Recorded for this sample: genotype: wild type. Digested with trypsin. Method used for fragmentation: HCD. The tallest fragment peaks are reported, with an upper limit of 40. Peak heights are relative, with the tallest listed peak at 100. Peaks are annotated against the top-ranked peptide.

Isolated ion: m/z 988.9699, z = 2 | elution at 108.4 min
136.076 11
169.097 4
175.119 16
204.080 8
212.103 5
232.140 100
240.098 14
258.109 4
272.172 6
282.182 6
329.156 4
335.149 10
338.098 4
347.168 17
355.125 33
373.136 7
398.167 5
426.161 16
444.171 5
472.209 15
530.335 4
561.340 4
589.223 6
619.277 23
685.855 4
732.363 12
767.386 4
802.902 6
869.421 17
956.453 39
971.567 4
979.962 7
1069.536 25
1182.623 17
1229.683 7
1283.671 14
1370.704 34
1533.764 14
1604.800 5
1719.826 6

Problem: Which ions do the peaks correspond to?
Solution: 175.12 y1 +R, 335.15 y2 +C[Carbamidomethyl], 472.21 y3 +H, 619.28 y4 +F, 732.36 y5 +I, 869.42 y6 +H, 956.45 y7 +S, 1069.54 y8 +L, 1182.62 y9 +L, 1283.67 y10 +T, 1370.70 y11 +S, 685.86 y11^2, 1533.76 y12 +Y, 767.39 y12^2, 1604.80 y13 +A, 802.90 y13^2, 1719.83 y14 +D, 258.11 b2 +EQ, 373.14 b3 +D, 444.17 b4 +A, 240.10 b2-18, 355.13 b3-18, 426.16 b4-18, 589.22 b5-18, 979.96 prec-18^2, 136.08 immonium Y

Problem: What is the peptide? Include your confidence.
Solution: EQDAYSTLLSHIFHC[Carbamidomethyl]R
Conf.: 99%

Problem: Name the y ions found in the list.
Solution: y1, y2, y3, y4, y5, y6, y7, y8, y9, y10, y11, y12, y13 and y14.